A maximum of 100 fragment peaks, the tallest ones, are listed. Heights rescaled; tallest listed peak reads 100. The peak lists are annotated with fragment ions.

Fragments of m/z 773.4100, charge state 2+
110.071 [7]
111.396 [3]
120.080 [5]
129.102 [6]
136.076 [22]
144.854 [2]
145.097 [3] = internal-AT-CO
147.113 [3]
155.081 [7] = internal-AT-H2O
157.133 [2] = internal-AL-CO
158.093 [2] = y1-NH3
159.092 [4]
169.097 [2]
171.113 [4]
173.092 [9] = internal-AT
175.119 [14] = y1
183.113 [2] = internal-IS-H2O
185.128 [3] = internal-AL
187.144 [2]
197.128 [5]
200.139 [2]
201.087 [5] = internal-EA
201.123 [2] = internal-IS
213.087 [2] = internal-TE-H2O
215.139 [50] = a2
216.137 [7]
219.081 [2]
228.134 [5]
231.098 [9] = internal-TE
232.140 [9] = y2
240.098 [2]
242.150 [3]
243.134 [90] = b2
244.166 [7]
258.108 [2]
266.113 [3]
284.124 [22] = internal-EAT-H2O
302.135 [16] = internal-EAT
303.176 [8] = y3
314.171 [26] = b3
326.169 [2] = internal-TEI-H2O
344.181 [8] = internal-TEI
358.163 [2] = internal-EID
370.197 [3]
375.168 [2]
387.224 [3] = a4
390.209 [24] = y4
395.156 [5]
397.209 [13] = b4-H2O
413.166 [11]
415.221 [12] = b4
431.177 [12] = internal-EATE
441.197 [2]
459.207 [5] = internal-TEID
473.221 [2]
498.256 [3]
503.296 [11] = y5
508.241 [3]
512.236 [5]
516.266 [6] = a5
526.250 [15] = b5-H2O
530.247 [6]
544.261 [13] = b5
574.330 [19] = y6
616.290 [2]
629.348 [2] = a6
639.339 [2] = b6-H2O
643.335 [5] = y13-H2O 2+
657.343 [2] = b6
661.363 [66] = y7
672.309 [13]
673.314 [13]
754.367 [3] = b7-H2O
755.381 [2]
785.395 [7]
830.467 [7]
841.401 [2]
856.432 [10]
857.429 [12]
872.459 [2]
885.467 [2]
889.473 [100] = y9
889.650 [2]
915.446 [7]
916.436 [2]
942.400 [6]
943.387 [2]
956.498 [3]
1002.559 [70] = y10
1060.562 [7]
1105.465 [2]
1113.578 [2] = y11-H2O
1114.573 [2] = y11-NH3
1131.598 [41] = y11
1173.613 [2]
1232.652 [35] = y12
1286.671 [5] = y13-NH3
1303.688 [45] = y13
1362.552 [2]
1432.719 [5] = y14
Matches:
1) IEATEIDISALSAGR	99%
PTMs: none
Error: +0.5 ppm
Matched intensity: 77%
Cleavages seen: 13 of 14
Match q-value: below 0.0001
From protein: Secretion protein HlyD family protein (Pden_4685, A1BB52)
Taxon: Paracoccus denitrificans

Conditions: The sample was prepared from Paracoccus denitrificans SD1. Recorded for this sample: material: cells. The protein sample was treated with trypsin for digestion. Precursors were fragmented using HCD; instrument: Orbitrap Exploris 480.